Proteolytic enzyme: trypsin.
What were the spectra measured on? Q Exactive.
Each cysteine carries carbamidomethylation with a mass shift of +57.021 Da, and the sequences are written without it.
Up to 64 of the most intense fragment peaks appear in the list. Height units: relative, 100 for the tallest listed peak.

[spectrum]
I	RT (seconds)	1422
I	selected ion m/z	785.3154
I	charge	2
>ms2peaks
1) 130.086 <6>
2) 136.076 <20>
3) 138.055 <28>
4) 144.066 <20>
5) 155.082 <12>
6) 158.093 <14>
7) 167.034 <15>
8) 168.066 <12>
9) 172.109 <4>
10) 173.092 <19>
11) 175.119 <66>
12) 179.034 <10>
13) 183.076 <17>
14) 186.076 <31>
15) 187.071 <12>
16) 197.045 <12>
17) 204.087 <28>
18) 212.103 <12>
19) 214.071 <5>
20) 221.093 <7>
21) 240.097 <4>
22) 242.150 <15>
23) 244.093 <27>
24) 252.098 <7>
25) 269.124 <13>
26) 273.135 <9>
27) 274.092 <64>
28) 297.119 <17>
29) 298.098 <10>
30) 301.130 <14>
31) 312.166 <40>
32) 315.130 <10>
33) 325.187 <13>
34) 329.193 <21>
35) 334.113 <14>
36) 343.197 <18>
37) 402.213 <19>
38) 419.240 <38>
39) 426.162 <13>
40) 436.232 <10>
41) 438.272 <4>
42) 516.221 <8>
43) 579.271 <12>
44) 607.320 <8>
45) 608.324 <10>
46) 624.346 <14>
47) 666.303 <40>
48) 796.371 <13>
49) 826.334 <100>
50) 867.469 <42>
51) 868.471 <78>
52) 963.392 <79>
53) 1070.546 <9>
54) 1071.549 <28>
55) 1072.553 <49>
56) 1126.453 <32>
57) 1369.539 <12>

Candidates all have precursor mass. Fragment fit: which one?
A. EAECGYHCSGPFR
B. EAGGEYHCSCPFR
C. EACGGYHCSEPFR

Candidate B.

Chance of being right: 0.99
Annotated peaks: 136.076 Y immonium, 158.093 y1-NH3, 173.092 a2, 175.119 y1, 183.076 b2-H2O, 187.071 int(GE), 240.097 b3-H2O, 244.093 int(GGE), 273.135 int(YH-CO), 297.119 b4-H2O, 298.098 int(HC), 301.130 int(YH), 315.130 b4, 402.213 y3-NH3, 419.240 y3, 426.162 b5-H2O, 579.271 y4, 666.303 y5, 826.334 y6, 963.392 y7, 1126.453 y8, 1369.539 y11